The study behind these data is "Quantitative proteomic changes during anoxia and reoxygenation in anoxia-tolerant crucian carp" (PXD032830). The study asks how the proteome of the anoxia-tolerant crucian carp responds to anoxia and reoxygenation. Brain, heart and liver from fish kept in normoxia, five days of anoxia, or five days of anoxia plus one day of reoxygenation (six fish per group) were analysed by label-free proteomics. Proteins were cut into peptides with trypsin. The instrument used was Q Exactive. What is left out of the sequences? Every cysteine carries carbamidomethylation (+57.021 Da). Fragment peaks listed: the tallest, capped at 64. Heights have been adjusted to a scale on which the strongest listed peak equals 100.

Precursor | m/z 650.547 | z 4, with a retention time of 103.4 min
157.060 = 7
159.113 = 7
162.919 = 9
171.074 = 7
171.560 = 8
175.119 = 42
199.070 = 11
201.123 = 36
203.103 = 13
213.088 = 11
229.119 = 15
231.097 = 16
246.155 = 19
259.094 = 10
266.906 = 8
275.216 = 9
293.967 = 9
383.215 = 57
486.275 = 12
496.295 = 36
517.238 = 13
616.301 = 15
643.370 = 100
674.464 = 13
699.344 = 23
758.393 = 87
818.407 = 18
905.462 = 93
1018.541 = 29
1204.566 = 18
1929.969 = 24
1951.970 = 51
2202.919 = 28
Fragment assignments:
175.12,y1 +R
246.16,y2 +A
383.22,y3 +H
496.30,y4 +L
643.37,y5 +F
758.39,y6 +D
905.46,y7 +F
1018.54,y8 +L
616.30,b6
818.41,b8 +TT
699.34,b7-H2O
203.10,int. TT
213.09,int. ET-H2O
231.10,int. ET
259.09,int. EE
Plausible peptides:
#1 VGSRSETTEDCTEELFDFLHAR, high
Modified residues: only the fixed ones; Molecular formula: C109H167N31O41S; Monoisotopic mass: 2598.1656 Da; Explained intensity: 67%; Observed mass: 2598.159 Da